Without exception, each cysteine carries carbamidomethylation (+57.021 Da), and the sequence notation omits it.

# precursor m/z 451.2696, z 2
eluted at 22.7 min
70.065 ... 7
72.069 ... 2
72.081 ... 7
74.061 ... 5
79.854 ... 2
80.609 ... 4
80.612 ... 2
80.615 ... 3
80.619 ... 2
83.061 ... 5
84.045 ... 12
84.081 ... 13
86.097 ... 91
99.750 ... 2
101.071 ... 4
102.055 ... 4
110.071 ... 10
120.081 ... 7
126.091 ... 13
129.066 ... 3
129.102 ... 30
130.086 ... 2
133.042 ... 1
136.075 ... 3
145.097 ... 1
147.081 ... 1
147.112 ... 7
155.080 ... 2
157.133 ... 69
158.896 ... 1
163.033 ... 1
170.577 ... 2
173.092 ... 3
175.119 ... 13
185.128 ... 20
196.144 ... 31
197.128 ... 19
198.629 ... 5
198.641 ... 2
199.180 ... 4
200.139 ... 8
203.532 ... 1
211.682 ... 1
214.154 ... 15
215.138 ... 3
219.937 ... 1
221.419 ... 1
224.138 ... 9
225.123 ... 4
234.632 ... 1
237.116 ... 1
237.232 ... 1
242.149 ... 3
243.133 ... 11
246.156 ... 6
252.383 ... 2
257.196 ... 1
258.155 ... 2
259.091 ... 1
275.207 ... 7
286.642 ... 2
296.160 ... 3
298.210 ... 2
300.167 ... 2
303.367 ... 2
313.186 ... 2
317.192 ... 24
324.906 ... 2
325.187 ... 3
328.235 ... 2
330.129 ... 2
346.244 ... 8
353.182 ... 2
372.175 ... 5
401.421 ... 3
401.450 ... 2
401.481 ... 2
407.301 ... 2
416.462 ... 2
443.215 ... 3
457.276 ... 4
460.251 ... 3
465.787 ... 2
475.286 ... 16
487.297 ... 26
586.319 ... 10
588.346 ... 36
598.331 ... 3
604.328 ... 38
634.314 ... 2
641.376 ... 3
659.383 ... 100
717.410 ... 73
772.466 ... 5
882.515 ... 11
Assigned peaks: y1 (147.112) | y2 (275.207) | y3 (346.244) | y4 (475.286) | y5 (604.328) | y6 (717.410) | b2 (185.128) | b3 (298.210) | y1-H2O (129.102) | y1-NH3 (130.086) | y2-H2O (257.196) | y3-H2O (328.235) | y4-H2O (457.276) | y5-H2O (586.319) | a2 (157.133) | internal EEA (330.129) | internal LEE (372.175) | internal LEEA (443.215) | imm(E-H2O) (84.045) | imm(K-NH3) (84.081) | imm(L/I) (86.097) | imm(E) (102.055)
Hits: {"ALLEEAKK": "secure, 99%"}
Modifications: none
Mass error: -3.8 ppm
Bonds covered: 6 of 7
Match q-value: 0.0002
Residues the ladder does not order: A1-L2

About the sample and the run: Species of origin: Schistosoma mansoni. The sample: material: esophageal fragment of adult worm; time: adult, 45 days after mouse infection. Proteins were proteolysed with trypsin. Acquisition instrument: Q Exactive HF.